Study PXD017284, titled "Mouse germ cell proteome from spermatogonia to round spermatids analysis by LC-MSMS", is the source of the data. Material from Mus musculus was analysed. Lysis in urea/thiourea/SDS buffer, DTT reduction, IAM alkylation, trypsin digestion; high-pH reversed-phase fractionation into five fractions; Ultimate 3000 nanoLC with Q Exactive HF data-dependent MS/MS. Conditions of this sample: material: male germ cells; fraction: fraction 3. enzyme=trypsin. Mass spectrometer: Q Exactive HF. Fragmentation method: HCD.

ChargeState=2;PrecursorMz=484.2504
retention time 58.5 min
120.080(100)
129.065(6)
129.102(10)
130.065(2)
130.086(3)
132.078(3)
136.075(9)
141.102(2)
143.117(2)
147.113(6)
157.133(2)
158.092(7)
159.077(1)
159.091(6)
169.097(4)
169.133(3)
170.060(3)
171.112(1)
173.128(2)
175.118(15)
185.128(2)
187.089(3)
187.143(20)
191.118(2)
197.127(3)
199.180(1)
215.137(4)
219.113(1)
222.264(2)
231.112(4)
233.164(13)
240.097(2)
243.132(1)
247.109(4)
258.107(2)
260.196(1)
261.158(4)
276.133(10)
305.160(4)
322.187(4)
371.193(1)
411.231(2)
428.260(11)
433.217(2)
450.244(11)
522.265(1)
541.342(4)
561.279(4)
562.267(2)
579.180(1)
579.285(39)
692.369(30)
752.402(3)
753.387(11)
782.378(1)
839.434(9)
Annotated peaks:
  120.080 immonium F
  129.065 b2
  158.092 y1-NH3
  175.118 y1
  191.118 AF-CO internal
  215.137 LE-CO internal
  219.113 AF internal
  233.164 FL-CO internal
  240.097 EQ-H2O internal
  243.132 LE internal
  258.107 EQ internal
  261.158 FL internal
  276.133 b3
  305.160 y2-NH3
  322.187 y2
  371.193 LEQ internal
  433.217 y3-NH3
  450.244 y3
  561.279 y4-H2O
  579.285 y4
  692.369 y5
  839.434 y6
Possible identities:
1. GAFLEQFR - 99%
Mods: none | Theoretical neutral mass: 966.4923 Da | Error: -6.3 ppm | Backbone bonds with an ion: 6 of 7 | Protein: Tubulin gamma-2 chain (Tubg2, Q8VCK3) | Protein positions: 402-409 | Order not fixed by the main ion series: G1-A2